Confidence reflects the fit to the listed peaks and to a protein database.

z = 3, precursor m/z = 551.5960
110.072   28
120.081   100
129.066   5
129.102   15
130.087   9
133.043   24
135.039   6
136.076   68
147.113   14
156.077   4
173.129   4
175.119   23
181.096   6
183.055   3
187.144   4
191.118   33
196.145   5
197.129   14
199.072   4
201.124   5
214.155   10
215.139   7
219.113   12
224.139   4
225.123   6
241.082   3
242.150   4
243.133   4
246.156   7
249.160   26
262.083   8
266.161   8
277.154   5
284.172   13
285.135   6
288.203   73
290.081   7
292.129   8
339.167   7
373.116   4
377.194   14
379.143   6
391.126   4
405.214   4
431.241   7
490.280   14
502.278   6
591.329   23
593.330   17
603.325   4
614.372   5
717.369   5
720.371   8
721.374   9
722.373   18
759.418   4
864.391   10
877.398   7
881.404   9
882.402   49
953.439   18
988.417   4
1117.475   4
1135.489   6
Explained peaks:
120.081 imm F
136.076 imm Y
110.072 imm H
249.160 a2
133.043 imm C(cam)
129.102 y1-H2O
147.113 y1
284.172 y2
130.087 y1-NH3
266.161 y2-H2O
877.398 y7
431.241 y3
1135.489 y9
502.278 y4
277.154 b2
717.369 y6
405.214 b3
1117.475 y9-H2O
603.325 y5
Best match: LYQLEEC[Carbamidomethyl]NTAFHK (firm, 99%)
Mass error: -0.2 ppm | Matched intensity: 42% | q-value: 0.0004 | Order taken from the database: L1-Y2

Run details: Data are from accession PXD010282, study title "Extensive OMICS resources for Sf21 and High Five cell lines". Organisms in this study: Spodoptera frugiperda and Trichoplusia ni. Conditions of this sample: strain: Sf21; material: cells; extract: tryptic peptides, high pH reversed-phase prefractionated; method: MaxQuant Andromeda peak list, HCD FTMS. Protein cleavage by trypsin. The peak lists were processed by MaxQuant, which moves fragments of known charge to their 1+ m/z.